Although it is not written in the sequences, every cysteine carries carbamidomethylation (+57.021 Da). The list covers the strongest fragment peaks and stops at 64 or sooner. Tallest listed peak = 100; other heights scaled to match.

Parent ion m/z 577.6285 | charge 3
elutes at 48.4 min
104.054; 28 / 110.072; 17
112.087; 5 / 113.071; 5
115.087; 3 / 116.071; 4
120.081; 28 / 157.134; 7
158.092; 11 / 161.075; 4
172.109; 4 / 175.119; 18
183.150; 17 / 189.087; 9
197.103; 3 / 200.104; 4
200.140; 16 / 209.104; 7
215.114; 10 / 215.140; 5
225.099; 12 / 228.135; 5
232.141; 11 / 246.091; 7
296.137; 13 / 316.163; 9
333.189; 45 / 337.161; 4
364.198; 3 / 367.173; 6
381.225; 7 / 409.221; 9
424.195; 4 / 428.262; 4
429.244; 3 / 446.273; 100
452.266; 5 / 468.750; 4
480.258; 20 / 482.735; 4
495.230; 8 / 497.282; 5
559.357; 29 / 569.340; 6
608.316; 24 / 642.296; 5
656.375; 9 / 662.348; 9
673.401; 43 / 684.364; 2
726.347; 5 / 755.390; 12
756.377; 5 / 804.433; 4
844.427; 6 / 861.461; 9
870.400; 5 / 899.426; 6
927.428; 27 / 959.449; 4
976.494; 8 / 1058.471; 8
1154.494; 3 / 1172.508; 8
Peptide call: IASHAQFN[+0.9840]GMNLLTGR
Match confidence: about even, 50%
Next best: IASHAQFN[+0.9840]GMNILTGR, about even, 50%
The I/L forms fit the peaks equally well.
Neutral mass: 1729.864 Da
Peak annotations (best match):
  104.05 imm. M
  110.07 imm. H
  112.09 imm. R-NH3
  120.08 imm. F
  157.13 a2
  158.09 y1-NH3
  172.11 int AQ-CO
  175.12 y1
  197.10 int SH-CO
  200.10 int AQ
  200.14 int NL-CO
  209.10 int HA
  215.11 y2-NH3
  215.14 int LT
  225.10 int SH
  228.14 int NL
  232.14 y2
  246.09 int MN
  296.14 int ASH
  316.16 y3-NH3
  333.19 y3
  337.16 int HAQ
  367.17 int ASHA
  381.23 a4
  409.22 b4
  424.20 int SHAQ
  428.26 y4-H2O
  429.24 y4-NH3
  446.27 y4
  452.27 a5
  480.26 b5
  559.36 y5
  608.32 b6
  656.38 y6-NH3
  673.40 y6
  755.39 b7
  804.43 y7
  844.43 y8-NH3
  861.46 y8
  870.40 b8
  927.43 b9
  976.49 y9
  1058.47 b10
  1154.49 b11-H2O
  1172.51 b11

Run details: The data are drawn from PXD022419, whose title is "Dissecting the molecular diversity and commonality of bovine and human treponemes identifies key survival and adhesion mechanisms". Experimental condition: organism: Treponema pedis; material: cell pellet. Enzyme used for proteolysis: trypsin. Instrument = Q Exactive.